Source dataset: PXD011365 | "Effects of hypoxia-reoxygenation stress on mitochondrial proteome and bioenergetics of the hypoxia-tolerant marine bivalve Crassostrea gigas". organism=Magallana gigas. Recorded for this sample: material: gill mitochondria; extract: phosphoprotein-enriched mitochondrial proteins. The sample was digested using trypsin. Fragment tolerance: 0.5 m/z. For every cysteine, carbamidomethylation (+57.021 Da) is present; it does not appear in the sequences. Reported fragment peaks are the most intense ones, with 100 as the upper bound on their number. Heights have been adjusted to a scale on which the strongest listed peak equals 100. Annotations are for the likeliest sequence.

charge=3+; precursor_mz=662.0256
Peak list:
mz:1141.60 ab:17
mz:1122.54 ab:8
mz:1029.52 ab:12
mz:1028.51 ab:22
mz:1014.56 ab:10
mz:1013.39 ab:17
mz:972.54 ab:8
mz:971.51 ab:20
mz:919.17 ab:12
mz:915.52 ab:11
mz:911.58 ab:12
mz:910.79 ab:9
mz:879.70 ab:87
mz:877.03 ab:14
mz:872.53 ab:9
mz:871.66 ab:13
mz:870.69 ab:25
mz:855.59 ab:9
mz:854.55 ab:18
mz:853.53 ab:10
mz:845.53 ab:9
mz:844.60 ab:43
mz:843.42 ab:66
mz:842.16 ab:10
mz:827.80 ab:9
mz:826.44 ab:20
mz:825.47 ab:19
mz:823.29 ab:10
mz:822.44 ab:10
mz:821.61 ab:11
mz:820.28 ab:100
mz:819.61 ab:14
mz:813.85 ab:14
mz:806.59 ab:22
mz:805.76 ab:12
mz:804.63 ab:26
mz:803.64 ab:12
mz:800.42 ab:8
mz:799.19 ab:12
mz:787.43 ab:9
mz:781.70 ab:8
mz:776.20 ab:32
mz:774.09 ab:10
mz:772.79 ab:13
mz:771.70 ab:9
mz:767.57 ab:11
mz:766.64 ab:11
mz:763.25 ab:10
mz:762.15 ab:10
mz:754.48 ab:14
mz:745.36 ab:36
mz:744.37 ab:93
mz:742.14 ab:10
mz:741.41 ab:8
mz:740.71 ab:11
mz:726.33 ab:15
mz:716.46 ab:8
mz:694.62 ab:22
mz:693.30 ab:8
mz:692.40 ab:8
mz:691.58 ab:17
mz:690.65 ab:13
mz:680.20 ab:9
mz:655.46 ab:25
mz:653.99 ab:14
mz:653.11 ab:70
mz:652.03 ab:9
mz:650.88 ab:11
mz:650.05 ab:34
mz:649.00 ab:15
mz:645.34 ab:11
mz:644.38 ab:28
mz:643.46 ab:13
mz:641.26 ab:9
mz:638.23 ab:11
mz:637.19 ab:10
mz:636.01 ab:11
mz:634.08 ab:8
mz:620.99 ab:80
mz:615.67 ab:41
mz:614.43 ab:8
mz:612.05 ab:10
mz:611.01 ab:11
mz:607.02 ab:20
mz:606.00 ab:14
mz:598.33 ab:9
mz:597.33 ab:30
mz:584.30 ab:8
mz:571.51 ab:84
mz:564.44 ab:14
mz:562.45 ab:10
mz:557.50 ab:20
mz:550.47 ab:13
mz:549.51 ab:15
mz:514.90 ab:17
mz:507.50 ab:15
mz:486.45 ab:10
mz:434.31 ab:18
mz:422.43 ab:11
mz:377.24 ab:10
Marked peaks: 377.24: y3 +TEK | 434.31: y4 +G | 597.33: y5 +Y | 744.37: y6 +F | 843.42: y7 +V | 507.50: y9++ +GI | 879.70: y16++ | 644.38: b6 | 971.51: b9 +DLV | 486.45: b9++ | 1028.51: b10 +G | 514.90: b10++ | 1141.60: b11 +I | 571.51: b11++ | 620.99: b12++ +V | 694.62: b13++ +F | 776.20: b14++ +Y | 804.63: b15++ +G | 825.47: y7-H2O | 826.44: y7-NH3 | 741.41: b7-H2O | 598.33: y5 iso1 | 645.34: b6 iso1 | 745.36: y6 iso1 | 844.60: y7 iso1 | 972.54: b9 iso1 | 1029.52: b10 iso1
Top hit: IISSDKDLVGIVFYGTEK
Probability: 99%
Lower-ranked matches: none
PTMs: none
Calculated monoisotopic mass: 1983.0565 Da
Error: -0.7 ppm
Explained intensity: 44%
Bonds covered: 9 of 17
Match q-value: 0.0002